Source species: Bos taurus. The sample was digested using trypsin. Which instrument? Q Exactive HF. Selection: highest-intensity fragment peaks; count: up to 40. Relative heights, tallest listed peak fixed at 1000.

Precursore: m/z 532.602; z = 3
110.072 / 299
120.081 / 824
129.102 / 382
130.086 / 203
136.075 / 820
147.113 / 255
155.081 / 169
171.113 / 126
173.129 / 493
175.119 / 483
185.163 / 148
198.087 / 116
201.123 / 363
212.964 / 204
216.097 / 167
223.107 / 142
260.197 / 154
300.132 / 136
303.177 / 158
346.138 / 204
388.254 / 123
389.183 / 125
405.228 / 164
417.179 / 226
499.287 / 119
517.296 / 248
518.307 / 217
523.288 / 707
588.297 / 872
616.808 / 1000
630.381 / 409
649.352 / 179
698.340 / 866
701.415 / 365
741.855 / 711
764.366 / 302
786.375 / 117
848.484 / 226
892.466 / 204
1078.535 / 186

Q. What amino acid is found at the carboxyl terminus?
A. That is arginine (R).

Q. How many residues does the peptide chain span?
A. 14 residues in total.

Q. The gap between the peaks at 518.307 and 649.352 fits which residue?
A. Taking the difference yields 131.045, in agreement with methionine (M), residue mass 131.040.

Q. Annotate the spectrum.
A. 175.12 -> y1 +R, 405.23 -> y3 +VM, 518.31 -> y4 +I, 649.35 -> y5 +M, 892.47 -> y7 +KD, 1078.54 -> y9 +GE, 588.30 -> y10²⁺ +P, 616.81 -> y11²⁺ +G, 698.34 -> y12²⁺ +Y, 741.86 -> y13²⁺ +S, 201.12 -> b2 +LS, 173.13 -> a2, 155.08 -> int GP, 136.08 -> Y immonium

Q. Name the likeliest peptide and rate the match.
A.
#1 LSYGPGEKDMIVMR	confident
Probably mixed in: QSFALEQLK, charge 2, m/z 532.29; its peaks: 147.11 -> y1, 216.10 -> b2, 260.20 -> y2, 388.25 -> y3, 517.30 -> y4, 630.38 -> y5, 701.42 -> y6, 848.48 -> y7